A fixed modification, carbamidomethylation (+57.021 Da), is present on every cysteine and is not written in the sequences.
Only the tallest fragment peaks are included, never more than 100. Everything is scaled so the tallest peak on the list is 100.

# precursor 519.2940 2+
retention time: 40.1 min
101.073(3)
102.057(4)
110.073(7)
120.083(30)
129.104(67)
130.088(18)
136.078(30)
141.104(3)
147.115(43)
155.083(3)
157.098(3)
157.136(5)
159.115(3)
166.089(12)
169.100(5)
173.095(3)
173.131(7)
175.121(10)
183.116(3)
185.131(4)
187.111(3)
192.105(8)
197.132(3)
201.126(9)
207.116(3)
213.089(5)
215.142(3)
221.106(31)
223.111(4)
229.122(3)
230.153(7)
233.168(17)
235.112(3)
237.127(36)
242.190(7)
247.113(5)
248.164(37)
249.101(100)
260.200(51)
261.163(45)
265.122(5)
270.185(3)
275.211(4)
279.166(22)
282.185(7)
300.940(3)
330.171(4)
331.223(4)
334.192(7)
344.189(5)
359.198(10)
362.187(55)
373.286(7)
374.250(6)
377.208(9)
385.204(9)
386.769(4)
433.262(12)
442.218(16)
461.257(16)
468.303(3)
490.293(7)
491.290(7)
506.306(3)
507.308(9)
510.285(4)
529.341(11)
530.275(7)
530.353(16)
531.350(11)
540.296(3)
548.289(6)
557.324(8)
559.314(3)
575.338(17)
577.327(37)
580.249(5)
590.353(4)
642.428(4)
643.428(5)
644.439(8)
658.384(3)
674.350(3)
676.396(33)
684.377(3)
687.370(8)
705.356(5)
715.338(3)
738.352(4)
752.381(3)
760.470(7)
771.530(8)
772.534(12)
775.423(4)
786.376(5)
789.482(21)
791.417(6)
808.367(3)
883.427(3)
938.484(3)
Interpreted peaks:
147.115	y1 +K
248.164	y2 +T
377.208	y3 +E
490.293	y4 +I
577.327	y5 +S
676.396	y6 +V
789.482	y7 +L
249.101	b2 +(-17.03)-QH
362.187	b3 +L
461.257	b4 +V
548.289	b5 +S
129.104	y1-H2O
130.088	y1-NH3
230.153	y2-H2O
359.198	y3-H2O
559.314	y5-H2O
658.384	y6-H2O
530.275	b5-H2O
221.106	a2
334.192	a3
433.262	a4
510.285	prec-H2O(2+)
330.171	internal SIE
344.189	internal IET
101.073	imm(Q)
102.057	imm(E)
110.073	imm(H)
Top candidate: (-17.03)-QHLVSIETK
How sure: 99%
Modifications: cyclisation to pyroglutamate on the N-terminus
Calculated mass: 1036.5553 Da
Error: +17.5 ppm
Explained intensity: 48%
Bonds covered: 7 of 8
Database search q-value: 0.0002
From protein: Phage protein (RAK27_09470, A0AAW9K646)
Protein's organism: Carnobacterium maltaromaticum
Precursor neutral mass: 1036.573 Da

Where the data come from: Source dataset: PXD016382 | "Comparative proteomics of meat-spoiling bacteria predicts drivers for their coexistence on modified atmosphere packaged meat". The sample: material: bacterial cells; medium: meat simulation medium; time: exponential growth phase. The peptides come from proteins digested with trypsin. The peptide ions were fragmented by HCD; the mass spectrometer was Q Exactive HF-X.